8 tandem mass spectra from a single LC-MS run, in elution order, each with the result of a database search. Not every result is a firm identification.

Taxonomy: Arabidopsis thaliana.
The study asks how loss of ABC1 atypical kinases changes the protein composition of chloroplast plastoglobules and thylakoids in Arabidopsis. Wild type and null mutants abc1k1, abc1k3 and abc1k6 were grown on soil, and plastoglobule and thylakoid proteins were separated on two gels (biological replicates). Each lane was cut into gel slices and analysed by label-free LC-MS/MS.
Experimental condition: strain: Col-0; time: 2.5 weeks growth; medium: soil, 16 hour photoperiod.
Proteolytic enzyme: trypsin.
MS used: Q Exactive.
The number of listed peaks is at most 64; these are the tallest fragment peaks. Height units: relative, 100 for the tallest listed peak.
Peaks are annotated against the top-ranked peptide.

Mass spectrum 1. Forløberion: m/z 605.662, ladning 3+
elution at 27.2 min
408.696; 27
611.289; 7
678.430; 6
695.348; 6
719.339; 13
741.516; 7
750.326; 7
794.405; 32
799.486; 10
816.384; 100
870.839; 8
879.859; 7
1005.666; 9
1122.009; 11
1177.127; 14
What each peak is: [(719.339, "y7"), (816.384, "y8"), (408.696, "y8++"), (799.486, "b7")]
Proposed sequence: ILLKPSM[+15.9949]VTPGAEATDR
Confidence: 0.55
Competing matches: ILLKP[+15.9949]SMVTPGAEATDR - 0.05
The peaks do not settle the modification site.

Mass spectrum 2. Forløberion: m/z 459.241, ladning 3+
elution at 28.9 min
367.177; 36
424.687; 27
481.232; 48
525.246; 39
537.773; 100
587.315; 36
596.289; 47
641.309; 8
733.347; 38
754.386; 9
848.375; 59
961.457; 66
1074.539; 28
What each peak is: [(525.246, "y4"), (596.289, "y5"), (733.347, "y6"), (367.177, "y6++"), (848.375, "y7"), (424.687, "y7++"), (961.457, "y8"), (481.232, "y8++"), (1074.539, "y9"), (537.773, "y9++"), (587.315, "y10++")]
Proposed sequence: TTVLLDHAGFC[+71.0371]K
Confidence: 0.70

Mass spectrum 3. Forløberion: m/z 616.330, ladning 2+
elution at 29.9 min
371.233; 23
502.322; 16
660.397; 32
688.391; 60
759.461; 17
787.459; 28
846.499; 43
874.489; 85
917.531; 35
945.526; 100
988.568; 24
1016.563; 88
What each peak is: [(502.322, "y4"), (688.391, "y6"), (787.459, "y7"), (874.489, "y8"), (945.526, "y9"), (1016.563, "y10"), (371.233, "y3-H2O")]
Proposed sequence: NTAASVGEIT[+27.9949]LK
Confidence: 0.80

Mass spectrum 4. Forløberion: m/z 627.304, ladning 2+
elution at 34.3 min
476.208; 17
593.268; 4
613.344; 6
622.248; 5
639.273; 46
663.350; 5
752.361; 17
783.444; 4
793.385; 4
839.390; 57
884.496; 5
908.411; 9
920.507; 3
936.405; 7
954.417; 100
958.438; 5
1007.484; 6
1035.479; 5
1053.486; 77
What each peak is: [(476.208, "y4"), (639.273, "y5"), (752.361, "y6"), (839.390, "y7"), (954.417, "y8"), (1053.486, "y9"), (622.248, "y5-NH3"), (936.405, "y8-H2O"), (1035.479, "y9-H2O")]
Proposed sequence: SLVDSLYGT[+27.9949]DR
Confidence: 0.85
Explained intensity: 87%
Order not fixed by the main ion series: S1-L2, G8-R11

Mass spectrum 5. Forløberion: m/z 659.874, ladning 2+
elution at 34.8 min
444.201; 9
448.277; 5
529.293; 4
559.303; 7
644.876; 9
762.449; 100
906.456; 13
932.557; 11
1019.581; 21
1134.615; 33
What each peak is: [(762.449, "y6"), (932.557, "y8"), (1019.581, "y9"), (1134.615, "y10"), (444.201, "b5"), (559.303, "y10-NH3++")]
Proposed sequence: LADSGIPYTIIR
Confidence: 0.90
Explained intensity: 85%
Order not fixed by the main ion series: L1-A2, P7-R12

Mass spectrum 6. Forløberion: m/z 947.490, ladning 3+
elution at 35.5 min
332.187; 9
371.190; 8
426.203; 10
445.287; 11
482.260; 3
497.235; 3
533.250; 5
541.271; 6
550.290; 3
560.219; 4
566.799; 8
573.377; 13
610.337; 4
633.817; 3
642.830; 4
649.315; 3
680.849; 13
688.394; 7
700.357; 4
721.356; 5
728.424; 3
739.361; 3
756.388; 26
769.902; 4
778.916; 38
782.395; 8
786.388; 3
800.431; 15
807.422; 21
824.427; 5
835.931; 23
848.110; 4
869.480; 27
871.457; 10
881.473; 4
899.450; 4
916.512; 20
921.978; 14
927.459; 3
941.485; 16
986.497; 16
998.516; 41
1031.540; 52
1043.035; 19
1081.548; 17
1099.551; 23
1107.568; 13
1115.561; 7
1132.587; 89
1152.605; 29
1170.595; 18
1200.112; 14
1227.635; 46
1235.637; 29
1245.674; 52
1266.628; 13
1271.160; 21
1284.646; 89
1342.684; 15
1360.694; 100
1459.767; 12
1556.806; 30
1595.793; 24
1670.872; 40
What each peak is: [(332.187, "y3"), (573.377, "y5"), (688.394, "y6"), (916.512, "y8"), (1031.540, "y9"), (1132.587, "y10"), (566.799, "y10++"), (1245.674, "y11"), (1360.694, "y12"), (680.849, "y12++"), (1459.767, "y13"), (1556.806, "y14"), (778.916, "y14++"), (807.422, "y15++"), (1670.872, "y16"), (835.931, "y16++"), (871.457, "y17++"), (921.978, "y18++"), (986.497, "y19++"), (1043.035, "y20++"), (1107.568, "y21++"), (1200.112, "y22++"), (1235.637, "y23++"), (1271.160, "y24++"), (371.190, "b4"), (756.388, "b7"), (869.480, "b8"), (998.516, "b9"), (1099.551, "b10"), (550.290, "b10++"), (1170.595, "b11"), (1227.635, "b12"), (1284.646, "b13"), (642.830, "b13++"), (1595.793, "b16"), (1115.561, "y10-NH3"), (1342.684, "y12-H2O"), (769.902, "y14-H2O++"), (739.361, "b7-NH3"), (1081.548, "b10-H2O"), (541.271, "b10-H2O++"), (1152.605, "b11-H2O"), (1266.628, "b13-H2O"), (633.817, "b13-H2O++"), (941.485, "prec-H2O+++")]
Proposed sequence: AEVAAK[+57.0215]ELETAGGPVDLTDDLDKLQGK
Confidence: 0.85
Explained intensity: 92%
Order not fixed by the main ion series: A1-V3, D20-L21, K23-L24, Q25-K27

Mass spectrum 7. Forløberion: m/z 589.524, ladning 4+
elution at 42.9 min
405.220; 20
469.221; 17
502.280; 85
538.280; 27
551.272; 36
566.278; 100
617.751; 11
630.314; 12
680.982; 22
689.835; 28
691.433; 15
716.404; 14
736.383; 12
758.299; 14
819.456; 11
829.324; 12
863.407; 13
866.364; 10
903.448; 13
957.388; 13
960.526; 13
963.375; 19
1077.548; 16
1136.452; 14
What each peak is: [(469.221, "y3"), (566.278, "y4"), (758.299, "b7"), (829.324, "b8"), (957.388, "b9"), (502.280, "y4-CH4SO"), (716.404, "y6-CH4SO"), (960.526, "y8-CH4SO")]
Proposed sequence: DGVSFEVAQYNPPFTLPFM[+15.9949]R with an aluminium ion in place of three protons (+23.958 Da); the site is not settled
Confidence: 0.40

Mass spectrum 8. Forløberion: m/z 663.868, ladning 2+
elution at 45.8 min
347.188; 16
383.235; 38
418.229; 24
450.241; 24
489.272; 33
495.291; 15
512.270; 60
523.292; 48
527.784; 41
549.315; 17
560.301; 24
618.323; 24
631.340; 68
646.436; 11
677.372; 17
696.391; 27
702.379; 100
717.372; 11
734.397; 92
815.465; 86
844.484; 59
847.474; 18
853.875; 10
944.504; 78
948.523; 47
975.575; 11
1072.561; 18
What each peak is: [(347.188, "y3"), (418.229, "y4"), (489.272, "y5"), (560.301, "y6"), (631.340, "y7"), (702.379, "y8"), (815.465, "y9"), (944.504, "y10"), (1072.561, "y11"), (383.235, "b3"), (512.270, "b4"), (696.391, "b6"), (527.784, "y11-H2O++")]
Proposed sequence: [+27.9949]-LIQELAAAAAAEK
Confidence: 0.90
Explained intensity: 60%
Order not fixed by the main ion series: L1-I2, A11-K13